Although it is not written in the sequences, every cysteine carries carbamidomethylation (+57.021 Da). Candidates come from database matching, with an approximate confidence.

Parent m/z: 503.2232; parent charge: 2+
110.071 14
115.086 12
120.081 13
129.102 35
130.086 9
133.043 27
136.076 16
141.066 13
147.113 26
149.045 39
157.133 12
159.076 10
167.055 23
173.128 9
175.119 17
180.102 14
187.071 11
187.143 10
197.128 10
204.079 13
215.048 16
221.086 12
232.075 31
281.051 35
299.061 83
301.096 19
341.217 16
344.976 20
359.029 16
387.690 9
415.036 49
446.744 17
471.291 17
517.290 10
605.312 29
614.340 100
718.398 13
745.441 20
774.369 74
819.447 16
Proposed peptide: ACCPGWVR
ID confidence: near certain
Modified residues: only the fixed ones
Monoisotopic mass: 1004.4320 Da
Intensity explained: 30%
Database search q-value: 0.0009
Neutral mass: 1004.432 Da
Order not shown by the fragments: A1-C2, G5-V7
Ion assignments:
133.04,imm C(cam)
175.12,y1
204.08,a2
232.08,b2
387.69,y6^2+
517.29,y4
614.34,y5
774.37,y6

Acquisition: The sample was prepared from Cricetulus griseus. Experimental condition: strain: CHO-K1 (monoclonal antibody producing); material: cells; medium: SFM-II; treatment: 37 °C (no shift). Digestion protease: trypsin. Data were collected with HCD fragmentation on Orbitrap Eclipse.